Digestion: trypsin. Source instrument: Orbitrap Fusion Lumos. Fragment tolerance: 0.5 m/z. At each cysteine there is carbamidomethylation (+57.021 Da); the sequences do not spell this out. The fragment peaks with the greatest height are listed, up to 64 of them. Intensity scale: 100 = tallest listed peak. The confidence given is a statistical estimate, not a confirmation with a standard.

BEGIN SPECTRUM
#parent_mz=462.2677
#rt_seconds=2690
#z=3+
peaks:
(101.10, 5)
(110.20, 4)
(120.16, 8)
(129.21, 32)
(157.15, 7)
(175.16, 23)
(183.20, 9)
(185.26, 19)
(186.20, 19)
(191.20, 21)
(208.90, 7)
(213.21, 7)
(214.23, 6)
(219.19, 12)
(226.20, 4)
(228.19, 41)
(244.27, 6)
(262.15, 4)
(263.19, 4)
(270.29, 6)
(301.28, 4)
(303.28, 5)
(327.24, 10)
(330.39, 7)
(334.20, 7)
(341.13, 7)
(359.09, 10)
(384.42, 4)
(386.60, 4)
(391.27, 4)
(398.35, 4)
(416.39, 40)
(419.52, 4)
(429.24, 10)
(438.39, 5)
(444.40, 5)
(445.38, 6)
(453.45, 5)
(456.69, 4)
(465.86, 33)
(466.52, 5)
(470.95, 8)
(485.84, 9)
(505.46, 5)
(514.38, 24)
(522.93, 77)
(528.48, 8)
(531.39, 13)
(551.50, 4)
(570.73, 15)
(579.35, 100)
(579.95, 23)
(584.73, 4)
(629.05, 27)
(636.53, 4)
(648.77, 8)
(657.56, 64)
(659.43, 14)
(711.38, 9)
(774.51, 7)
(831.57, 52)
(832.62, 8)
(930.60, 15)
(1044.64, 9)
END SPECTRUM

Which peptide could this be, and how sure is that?
AGVLNVGDKDLKR [secure]

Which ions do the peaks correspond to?
175.16 y1, 303.28 y2, 416.39 y3, 208.90 y3^2+, 531.39 y4, 659.43 y5, 330.39 y5^2+, 774.51 y6, 831.57 y7, 930.60 y8, 465.86 y8^2+, 1044.64 y9, 522.93 y9^2+, 579.35 y10^2+, 629.05 y11^2+, 657.56 y12^2+, 129.21 b2, 228.19 b3, 341.13 b4, 157.15 y1-H2O, 398.35 y3-H2O, 101.10 a2, 832.62 y7 iso1

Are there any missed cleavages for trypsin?
Missed sites: 2, after K9 and K12.

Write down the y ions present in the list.
y1, y2, y3, y4, y5, y6, y7, y8, y9, y10, y11 and y12.